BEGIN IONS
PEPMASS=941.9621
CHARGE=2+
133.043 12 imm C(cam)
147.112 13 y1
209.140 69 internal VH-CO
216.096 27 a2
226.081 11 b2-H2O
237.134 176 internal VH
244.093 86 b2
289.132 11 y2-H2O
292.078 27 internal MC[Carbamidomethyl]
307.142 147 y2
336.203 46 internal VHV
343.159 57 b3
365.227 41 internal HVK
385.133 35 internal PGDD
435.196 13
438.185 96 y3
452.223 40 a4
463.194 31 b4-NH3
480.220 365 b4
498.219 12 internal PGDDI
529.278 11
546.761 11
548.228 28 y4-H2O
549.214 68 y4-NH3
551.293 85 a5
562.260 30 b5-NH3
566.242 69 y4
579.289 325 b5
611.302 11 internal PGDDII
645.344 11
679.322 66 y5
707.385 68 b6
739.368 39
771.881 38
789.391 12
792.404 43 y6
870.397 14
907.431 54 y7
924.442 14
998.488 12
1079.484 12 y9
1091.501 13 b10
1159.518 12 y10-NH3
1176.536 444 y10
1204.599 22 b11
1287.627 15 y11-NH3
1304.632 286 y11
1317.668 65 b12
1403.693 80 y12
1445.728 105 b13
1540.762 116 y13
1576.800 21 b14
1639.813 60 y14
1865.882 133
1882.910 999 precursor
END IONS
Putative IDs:
1. NEVHVKPGDDIIQMC[Carbamidomethyl]K | secure, 99%
Molecular formula: C79H131N23O26S2 | Calculated mass: 1881.9077 Da | Precursor error: +1.0 ppm | Intensity explained: 93% | Backbone bonds with an ion: 13 of 15 | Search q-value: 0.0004 | Protein match: DOMON domain-containing protein (NEMVEDRAFT_v1g93717, A7RU62) | Position in protein: 405-420

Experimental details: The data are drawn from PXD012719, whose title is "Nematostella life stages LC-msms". The sample material stems from Nematostella vectensis. The peptides result from digestion with trypsin. Tandem mass spectra were obtained on Q Exactive. The peak lists were processed by MaxQuant, which moves fragments of known charge to their 1+ m/z.